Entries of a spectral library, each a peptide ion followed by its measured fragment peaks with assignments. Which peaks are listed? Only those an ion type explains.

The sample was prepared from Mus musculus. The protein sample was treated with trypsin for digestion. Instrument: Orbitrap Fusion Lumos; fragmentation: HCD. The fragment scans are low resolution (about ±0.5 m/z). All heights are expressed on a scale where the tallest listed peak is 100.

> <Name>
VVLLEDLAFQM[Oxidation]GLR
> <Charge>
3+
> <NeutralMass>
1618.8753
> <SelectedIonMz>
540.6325
Product m/z|Abund|label
171.1|100|a(2)
199.2|84|b(2)
312.2|13|b(3)
345.1|13|y(3)
384.1|12|y(6)^2+
425.2|12|b(4)
427.2|16|b(8)^2+
620.2|49|y(5)
669.3|21|b(6)
767.2|20|y(6)
768.4|13|y(6) iso1
838.3|16|y(7)
END
Confidence in the match: confident

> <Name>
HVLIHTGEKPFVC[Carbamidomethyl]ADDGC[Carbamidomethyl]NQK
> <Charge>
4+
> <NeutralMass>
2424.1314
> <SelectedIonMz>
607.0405
Product m/z|Abund|label
147.1|4|y(1)
237.2|5|b(2)
444.3|7|b(8)^2+
463.2|6|b(4)
589.2|12|y(5)-NH3
602.8|100|parent-H2O^4+
721.2|8|y(6)
722.2|3|y(6) iso1
836.3|11|y(7)
837.3|4|y(7) iso1
862.9|4|y(15)^2+
907.3|10|y(8)
908.4|5|y(8) iso1
913.4|5|y(16)^2+
1067.4|9|y(9)
1068.3|6|y(9) iso1
END
Confidence in the match: confident